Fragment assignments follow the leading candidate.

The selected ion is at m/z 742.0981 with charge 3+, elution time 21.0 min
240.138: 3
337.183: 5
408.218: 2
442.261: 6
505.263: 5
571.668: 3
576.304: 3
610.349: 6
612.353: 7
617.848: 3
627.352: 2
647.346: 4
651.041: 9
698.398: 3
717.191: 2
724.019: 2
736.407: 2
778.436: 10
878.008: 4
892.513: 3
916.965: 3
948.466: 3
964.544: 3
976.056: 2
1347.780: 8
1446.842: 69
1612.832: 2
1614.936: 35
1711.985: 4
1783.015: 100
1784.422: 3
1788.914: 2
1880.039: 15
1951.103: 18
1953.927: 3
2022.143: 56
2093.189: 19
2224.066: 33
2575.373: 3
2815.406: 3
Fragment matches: y_5 442.261, y_7 610.349, y_9 778.436, b_5 612.353, b_12^2+ 617.848, b_13 1347.780, b_14 1446.842, b_16 1614.936, b_17 1711.985, b_18 1783.015, b_20 1951.103, b_20^2+ 976.056, b_21 2022.143, b_22 2093.189, internal PAPA 337.183, internal PAPAA 408.218
Rank 1: RARLDPAALAAQLVPAPAPAAAL
Confidence: 0.99
Modifications: none
Formula: C100H170N30O27
Calculated mass: 2223.2852 Da
Error: -5.7 ppm
Matched intensity: 75%
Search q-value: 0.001
Measured neutral mass: 2223.272 Da
Order taken from the database: R1-D5, P6-Q12, P15-A16, P19-A20

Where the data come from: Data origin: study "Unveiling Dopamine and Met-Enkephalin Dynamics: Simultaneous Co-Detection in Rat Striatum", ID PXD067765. The specimen is from Rattus norvegicus. The peptides were measured without protease digestion. The mass spectrometer used for acquisition was timsTOF Pro 2.